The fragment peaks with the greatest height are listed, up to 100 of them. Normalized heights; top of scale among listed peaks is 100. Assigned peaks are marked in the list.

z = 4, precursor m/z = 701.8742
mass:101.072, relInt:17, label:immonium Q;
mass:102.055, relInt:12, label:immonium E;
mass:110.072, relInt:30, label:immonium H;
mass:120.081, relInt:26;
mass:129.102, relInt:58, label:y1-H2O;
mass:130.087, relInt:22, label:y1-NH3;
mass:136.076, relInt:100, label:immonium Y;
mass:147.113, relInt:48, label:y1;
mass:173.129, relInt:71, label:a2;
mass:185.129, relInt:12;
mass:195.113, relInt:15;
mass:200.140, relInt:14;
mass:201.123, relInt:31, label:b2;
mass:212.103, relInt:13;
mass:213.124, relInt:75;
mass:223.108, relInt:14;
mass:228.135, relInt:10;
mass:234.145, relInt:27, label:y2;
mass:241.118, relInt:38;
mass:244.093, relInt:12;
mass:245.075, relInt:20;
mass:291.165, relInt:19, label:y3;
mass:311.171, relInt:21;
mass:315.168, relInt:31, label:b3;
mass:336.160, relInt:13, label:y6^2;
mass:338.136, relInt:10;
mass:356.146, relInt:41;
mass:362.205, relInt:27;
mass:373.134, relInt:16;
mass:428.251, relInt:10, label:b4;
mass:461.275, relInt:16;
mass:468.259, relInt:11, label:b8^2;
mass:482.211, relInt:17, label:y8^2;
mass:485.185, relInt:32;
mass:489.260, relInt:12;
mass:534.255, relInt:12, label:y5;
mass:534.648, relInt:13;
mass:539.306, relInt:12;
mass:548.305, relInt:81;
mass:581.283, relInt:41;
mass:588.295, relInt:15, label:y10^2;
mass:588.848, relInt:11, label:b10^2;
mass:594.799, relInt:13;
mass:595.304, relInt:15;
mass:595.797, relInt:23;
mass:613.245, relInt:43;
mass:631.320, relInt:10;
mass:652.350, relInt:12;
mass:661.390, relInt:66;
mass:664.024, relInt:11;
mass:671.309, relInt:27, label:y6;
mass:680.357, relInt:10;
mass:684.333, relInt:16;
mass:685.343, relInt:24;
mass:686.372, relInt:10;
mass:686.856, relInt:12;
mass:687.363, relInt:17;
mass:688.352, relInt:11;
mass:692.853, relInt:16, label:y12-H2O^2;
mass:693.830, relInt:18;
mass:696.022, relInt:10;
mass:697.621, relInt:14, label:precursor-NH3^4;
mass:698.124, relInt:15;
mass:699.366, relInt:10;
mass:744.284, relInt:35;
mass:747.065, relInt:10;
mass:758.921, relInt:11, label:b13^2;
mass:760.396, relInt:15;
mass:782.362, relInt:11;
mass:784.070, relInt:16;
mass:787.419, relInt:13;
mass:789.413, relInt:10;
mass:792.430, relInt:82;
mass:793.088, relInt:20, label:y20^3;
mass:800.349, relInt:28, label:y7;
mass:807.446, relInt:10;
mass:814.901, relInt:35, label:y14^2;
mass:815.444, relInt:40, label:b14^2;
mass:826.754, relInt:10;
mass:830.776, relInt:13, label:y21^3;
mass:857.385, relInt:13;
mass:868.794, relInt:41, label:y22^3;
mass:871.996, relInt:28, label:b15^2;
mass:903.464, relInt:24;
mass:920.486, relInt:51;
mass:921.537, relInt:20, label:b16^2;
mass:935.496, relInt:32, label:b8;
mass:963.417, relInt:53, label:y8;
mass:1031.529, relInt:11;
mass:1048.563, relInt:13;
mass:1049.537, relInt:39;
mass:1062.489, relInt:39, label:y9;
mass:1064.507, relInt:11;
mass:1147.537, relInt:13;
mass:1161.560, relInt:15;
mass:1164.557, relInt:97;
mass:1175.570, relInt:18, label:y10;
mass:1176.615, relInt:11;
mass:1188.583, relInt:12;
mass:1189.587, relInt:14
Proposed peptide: SLNIVHRDIKPENLLVYEHQDGSK
ID confidence: almost certain
Mods: none
Molecular formula: C123H198N36O39
Bonds covered: 15 of 23
Measured neutral mass: 2803.468 Da
Residues the ladder does not order: S1-L2, V5-D8, I9-K10, P11-N13, Q20-D21

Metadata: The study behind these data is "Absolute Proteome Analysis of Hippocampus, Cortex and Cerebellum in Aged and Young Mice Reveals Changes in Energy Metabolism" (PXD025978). Source species: Mus musculus. Conditions of this sample: strain: C57BL/10J; extract: SDS lysate, MED FASP LysC and trypsin digest. Peptides were generated by digestion with trypsin. The peptide ions were fragmented by HCD; the mass spectrometer was Q Exactive HF.